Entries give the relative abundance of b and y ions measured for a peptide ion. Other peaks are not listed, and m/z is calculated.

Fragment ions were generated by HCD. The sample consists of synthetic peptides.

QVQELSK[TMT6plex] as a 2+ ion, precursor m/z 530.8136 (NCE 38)
228.13 | 19 "b2"
356.19 | 5 "b3"
376.28 | 41 "y1"
463.31 | 100 "y2"
576.39 | 48 "y3"
705.43 | 44 "y4"
833.49 | 29 "y5"

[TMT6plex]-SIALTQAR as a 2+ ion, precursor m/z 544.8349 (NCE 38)
175.12 | 100 "y1"
246.16 | 11 "y2"
317.20 | 50 "b1"
374.21 | 6 "y3"
430.29 | 27 "b2"
475.26 | 9 "y4"
501.32 | 72 "b3"
588.35 | 8 "y5"
614.41 | 51 "b4"
659.38 | 20 "y6"
715.46 | 22 "b5"
772.47 | 15 "y7"
843.51 | 12 "b6"
914.55 | 9 "b7"

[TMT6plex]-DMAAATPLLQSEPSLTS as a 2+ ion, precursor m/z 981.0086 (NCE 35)
106.05 | 1 "y1"
207.10 | 5 "y2"
320.18 | 2 "y3"
345.20 | 13 "b1"
476.24 | 10 "b2"
504.27 | 38 "y5"
547.27 | 20 "b3"
618.31 | 30 "b4"
633.31 | 2 "y6"
689.35 | 51 "b5"
790.40 | 100 "b6"
1000.53 | 37 "b8"
1113.62 | 19 "b9"
1241.68 | 8 "b10"
1328.71 | 5 "b11"
1457.75 | 9 "b12"

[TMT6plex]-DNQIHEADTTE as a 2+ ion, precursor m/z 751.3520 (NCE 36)
148.06 | 3 "y1"
249.11 | 12 "y2"
345.20 | 10 "b1"
350.16 | 3 "y3"
419.22 | 93 "b5++"
459.24 | 7 "b2"
483.75 | 100 "b6++"
519.26 | 39 "b7++"
536.22 | 3 "y5"
576.78 | 91 "b8++"
587.30 | 72 "b3"
627.30 | 9 "b9++"
677.83 | 3 "b10++"
700.38 | 97 "b4"
802.32 | 7 "y7"
837.44 | 17 "b5"
966.48 | 7 "b6"
1037.52 | 2 "b7"
1152.55 | 3 "b8"

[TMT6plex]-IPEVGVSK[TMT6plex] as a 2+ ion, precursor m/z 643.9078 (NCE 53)
343.25 | 100 "b1"
376.28 | 59 "y1"
440.31 | 5 "b2"
463.31 | 85 "y2"
562.38 | 13 "y3"
569.35 | 21 "b3"
619.40 | 38 "y4"
668.42 | 3 "b4"
718.47 | 15 "y5"
725.44 | 4 "b5"
847.51 | 4 "y6"
944.56 | 6 "y7"

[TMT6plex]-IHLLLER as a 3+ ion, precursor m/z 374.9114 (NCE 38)
175.12 | 73 "y1"
240.66 | 35 "b2++"
297.20 | 4 "b3++"
304.16 | 13 "y2"
343.25 | 100 "b1"
390.74 | 1 "y6++"
417.25 | 35 "y3"
480.31 | 56 "b2"
530.33 | 33 "y4"
593.40 | 4 "b3"
643.41 | 8 "y5"

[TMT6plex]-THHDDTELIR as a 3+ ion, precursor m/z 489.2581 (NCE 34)
175.12 | 27 "y1"
234.64 | 3 "b2++"
288.20 | 5 "y2"
303.17 | 21 "b3++"
331.22 | 27 "b1"
360.68 | 57 "b4++"
401.29 | 15 "y3"
418.20 | 35 "b5++"
468.28 | 100 "b2"
468.72 | 5 "b6++"
499.75 | 49 "y8++"
530.33 | 8 "y4"
533.24 | 16 "b7++"
568.28 | 2 "y9++"
589.79 | 5 "b8++"
605.34 | 1 "b3"
631.38 | 21 "y5"
746.40 | 22 "y6"
861.43 | 35 "y7"
998.49 | 3 "y8"

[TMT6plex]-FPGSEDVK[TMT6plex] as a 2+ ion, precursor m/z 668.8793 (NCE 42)
376.28 | 69 "y1"
377.24 | 98 "b1"
475.34 | 100 "y2"
480.76 | 6 "y7++"
531.31 | 7 "b3"
590.37 | 29 "y3"
618.34 | 6 "b4"
719.41 | 13 "y4"
747.39 | 4 "b5"
806.45 | 14 "y5"
862.41 | 28 "b6"
863.47 | 31 "y6"
960.52 | 86 "y7"

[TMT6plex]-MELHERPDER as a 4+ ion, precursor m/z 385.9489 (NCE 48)
175.12 | 63 "y1"
258.62 | 5 "y4++"
304.16 | 100 "y2"
313.49 | 1 "y7+++"
336.67 | 4 "y5++"
361.21 | 61 "b1"
401.20 | 3 "y6++"
419.19 | 6 "y3"
490.25 | 31 "b2"
516.24 | 11 "y4"
603.34 | 3 "b3"

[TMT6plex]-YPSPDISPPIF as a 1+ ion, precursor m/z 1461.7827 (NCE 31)
279.17 | 2 "y2"
376.22 | 8 "y3"
393.23 | 46 "b1"
473.28 | 86 "y4"
490.29 | 5 "b2"
560.31 | 4 "y5"
577.32 | 23 "b3"
789.40 | 100 "b5"
885.47 | 5 "y8"
902.48 | 39 "b6"
989.51 | 75 "b7"
1069.56 | 11 "y10"
1086.57 | 5 "b8"
1183.62 | 1 "b9"
1296.70 | 7 "b10"